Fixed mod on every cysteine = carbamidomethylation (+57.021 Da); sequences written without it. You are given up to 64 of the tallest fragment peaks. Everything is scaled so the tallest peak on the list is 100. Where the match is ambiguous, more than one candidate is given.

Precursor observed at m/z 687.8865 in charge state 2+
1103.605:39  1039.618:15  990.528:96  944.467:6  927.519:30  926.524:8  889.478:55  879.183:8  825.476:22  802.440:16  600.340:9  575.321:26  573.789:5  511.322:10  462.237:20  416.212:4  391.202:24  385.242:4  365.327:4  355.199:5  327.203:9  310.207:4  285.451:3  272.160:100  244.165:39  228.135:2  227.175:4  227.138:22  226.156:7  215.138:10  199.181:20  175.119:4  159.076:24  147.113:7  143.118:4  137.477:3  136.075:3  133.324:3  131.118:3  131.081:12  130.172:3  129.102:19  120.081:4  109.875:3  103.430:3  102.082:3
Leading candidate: SAIITSNLLAM[Oxidation]PK
P(correct): 0.99
Formula: C60H107N15O19S
Precursor mass error: -0.3 ppm
Share of listed intensity explained: 86%
Species: Drosophila melanogaster
Precursor neutral mass: 1373.758 Da
Residues the ladder does not order: S1-A2, N7-L8
Fragment ions: 129.10 = y1-H2O; 131.08 = a2; 147.11 = y1; 159.08 = b2; 199.18 = int II-CO; 215.14 = int IT; 226.16 = y2-H2O; 227.14 = y2-NH3; 227.18 = int II; 228.14 = int NL; 244.17 = y2; 272.16 = b3; 327.20 = y3-CH4SO; 385.24 = b4; 391.20 = y3; 416.21 = int ITSN; 462.24 = y4; 511.32 = y5-CH4SO; 575.32 = y5; 600.34 = y11-NH3²⁺; 802.44 = y7; 825.48 = y8-CH4SO; 889.48 = y8; 926.52 = y9-CH4SO; 990.53 = y9; 1039.62 = y10-CH4SO; 1103.61 = y10

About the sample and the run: Derived from Drosophila melanogaster. Conditions of this sample: strain: w1118; material: sperm from seminal vesicles; time: 7 days old; medium: cornmeal medium. Proteolytic enzyme: trypsin. The instrument used was Q Exactive.